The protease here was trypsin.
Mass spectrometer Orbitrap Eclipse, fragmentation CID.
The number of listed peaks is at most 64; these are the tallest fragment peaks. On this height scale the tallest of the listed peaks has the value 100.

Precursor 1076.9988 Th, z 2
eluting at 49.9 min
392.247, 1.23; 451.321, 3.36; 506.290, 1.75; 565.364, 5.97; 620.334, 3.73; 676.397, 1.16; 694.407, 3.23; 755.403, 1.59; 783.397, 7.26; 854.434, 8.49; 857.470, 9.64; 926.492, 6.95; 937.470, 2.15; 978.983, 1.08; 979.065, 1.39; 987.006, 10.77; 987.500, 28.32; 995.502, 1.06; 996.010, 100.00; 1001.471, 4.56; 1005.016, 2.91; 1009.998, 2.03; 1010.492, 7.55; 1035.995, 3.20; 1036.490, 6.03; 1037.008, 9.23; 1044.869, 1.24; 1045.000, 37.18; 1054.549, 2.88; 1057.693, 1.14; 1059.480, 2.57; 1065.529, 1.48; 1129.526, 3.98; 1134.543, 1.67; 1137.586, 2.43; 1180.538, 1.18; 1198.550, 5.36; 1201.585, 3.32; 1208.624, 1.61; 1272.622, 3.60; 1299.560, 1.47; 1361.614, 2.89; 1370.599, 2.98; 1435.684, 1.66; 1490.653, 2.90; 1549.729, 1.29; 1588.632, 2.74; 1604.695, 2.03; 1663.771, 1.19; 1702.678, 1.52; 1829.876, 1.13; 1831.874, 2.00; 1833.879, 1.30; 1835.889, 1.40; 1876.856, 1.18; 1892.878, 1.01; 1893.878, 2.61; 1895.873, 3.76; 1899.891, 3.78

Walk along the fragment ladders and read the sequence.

With a charge of 2+, the precursor at m/z 1076.9988 amounts to 2151.983 Da as a neutral molecule.

y series, read from the C-terminus, beginning at water plus a proton (19.018):
y1 451.321: +432.303 = K(+304.21)
y2 565.364: +114.043 = N
y3 694.407: +129.043 = E
y4 857.470: +163.063 = Y
y? 1299.560: +442.090 = a gap, not read here
y? 1370.599: +71.039 = A
Whole peptide (MH+) minus the last y ion: 782.39 = a gap, not read here

b-ion series, N-terminus onward, starting at 1.007 (a proton):
b1 392.247: +391.240 = S with the terminal +304.21
b2 506.290: +114.043 = N
b3 620.334: +114.044 = N
b4 783.397: +163.063 = Y
b5 854.434: +71.037 = A
b6 1001.471: +147.037 = M(+15.99)
b7 1129.526: +128.055 = Q
b? 1588.632: +459.106 = a gap, not read here
b? 1702.678: +114.046 = N
The last b ion falls 432.30 short of MH+ minus water, which corresponds to K(+304.21)

The complement of y 857.470 lies 167.00 from b 1129.526: S(+79.97)

Result: [TMTpro]-SNNYAM[Oxidation]QS[Phospho]YENK[TMTpro], 2151.979 Da (calculated).

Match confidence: 0.99
Assigned peaks:
y(1) 451.321
y(2) 565.364
y(3) 694.407
y(4) 857.470
y(7) 1299.560
y(8) 1370.599
b(1) 392.247
b(2) 506.290
b(3) 620.334
b(4) 783.397
b(5) 854.434
b(6) 1001.471
b(7) 1129.526
b(10) 1588.632
b(11) 1702.678
y(3)-H2O 676.397
y(5)-H3PO4 926.492
y(6)-H3PO4 1054.549
y(7)-H3PO4 1201.585
y(8)-H3PO4 1272.622
y(9)-H3PO4 1435.684
y(10)-H3PO4 1549.729
y(11)-H3PO4 1663.771
b(6)-CH4SO 937.470
b(7)-CH4SO 1065.529
b(8)-H3PO4 1198.550
b(9)-H3PO4 1361.614
b(10)-H3PO4 1490.653
b(11)-H3PO4 1604.695
a(4) 755.403
p-CH4SO 2+ 1045.000